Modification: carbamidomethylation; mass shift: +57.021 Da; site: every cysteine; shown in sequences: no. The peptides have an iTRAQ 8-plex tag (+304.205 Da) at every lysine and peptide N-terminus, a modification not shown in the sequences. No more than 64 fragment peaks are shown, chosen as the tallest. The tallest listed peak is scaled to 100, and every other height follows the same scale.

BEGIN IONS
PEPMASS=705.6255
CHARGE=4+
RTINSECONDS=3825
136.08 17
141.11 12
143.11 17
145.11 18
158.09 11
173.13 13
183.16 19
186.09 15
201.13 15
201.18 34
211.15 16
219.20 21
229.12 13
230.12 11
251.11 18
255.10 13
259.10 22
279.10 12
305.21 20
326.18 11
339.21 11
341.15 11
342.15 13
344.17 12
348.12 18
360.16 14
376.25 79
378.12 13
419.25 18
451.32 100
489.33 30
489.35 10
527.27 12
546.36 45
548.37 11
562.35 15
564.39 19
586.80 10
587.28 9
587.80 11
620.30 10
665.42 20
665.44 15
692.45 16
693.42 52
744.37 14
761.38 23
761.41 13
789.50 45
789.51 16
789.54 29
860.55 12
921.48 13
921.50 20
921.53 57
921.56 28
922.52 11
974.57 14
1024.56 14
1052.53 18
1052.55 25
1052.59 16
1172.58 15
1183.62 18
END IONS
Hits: {"AIGFIDMMIDYSIANAPLQK": "99%"}
Modifications: only the fixed ones | Share of listed intensity explained: 35% | Observed mass: 2818.473 Da
Fragment assignments: y1 = 451.32, y4 = 789.51, y5 = 860.55, b1 = 376.25, b2 = 489.33, b3 = 546.36, b4 = 693.42, b6 = 921.53, b8 = 1183.62, y2-NH3 = 562.35, IDM internal = 360.16, cleaved tag = 305.21

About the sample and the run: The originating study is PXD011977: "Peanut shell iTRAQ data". Sample species: Arachis hypogaea. Recorded for this sample: run type: fraction series; material: shell; extract: high-pH reversed-phase peptide fraction; itraq channels: mixed treatment conditions. The protein sample was treated with trypsin for digestion. These spectra were measured on TripleTOF 5600.